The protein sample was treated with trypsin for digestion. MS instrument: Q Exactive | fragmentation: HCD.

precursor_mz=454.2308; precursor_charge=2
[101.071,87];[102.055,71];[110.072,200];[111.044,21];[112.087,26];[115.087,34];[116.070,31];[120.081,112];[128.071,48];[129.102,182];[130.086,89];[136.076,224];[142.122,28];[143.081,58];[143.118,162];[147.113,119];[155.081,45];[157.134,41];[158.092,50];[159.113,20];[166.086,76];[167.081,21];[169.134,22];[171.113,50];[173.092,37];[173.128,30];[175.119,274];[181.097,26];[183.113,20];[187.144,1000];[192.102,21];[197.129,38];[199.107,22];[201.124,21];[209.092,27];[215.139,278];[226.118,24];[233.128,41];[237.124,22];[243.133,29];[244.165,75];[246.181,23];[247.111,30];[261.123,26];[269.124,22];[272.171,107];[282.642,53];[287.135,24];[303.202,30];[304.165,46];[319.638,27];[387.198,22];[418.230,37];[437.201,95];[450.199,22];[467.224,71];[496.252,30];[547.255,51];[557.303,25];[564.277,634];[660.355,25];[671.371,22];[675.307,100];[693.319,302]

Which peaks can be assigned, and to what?
- y1 +R, 175.12
- y2 +E, 304.17
- y4 +LM[Oxidation], 564.28
- y4^2, 282.64
- y5 +E, 693.32
- b2 +TL, 215.14
- y1-NH3, 158.09
- y2-NH3, 287.14
- y3-CH4SO, 387.20
- y4-NH3, 547.26
- y5-H2O, 675.31
- b2-H2O, 197.13
- a2, 187.14
- internal LE, 243.13
- internal LM[Oxidation], 261.12
- imm(E), 102.06
- imm(R-NH3), 112.09

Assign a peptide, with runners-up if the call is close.
TLELM[Oxidation]ER - fairly confident, 95%

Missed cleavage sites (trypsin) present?
The peptide contains none.

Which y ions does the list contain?
y1, y2, y4 and y5.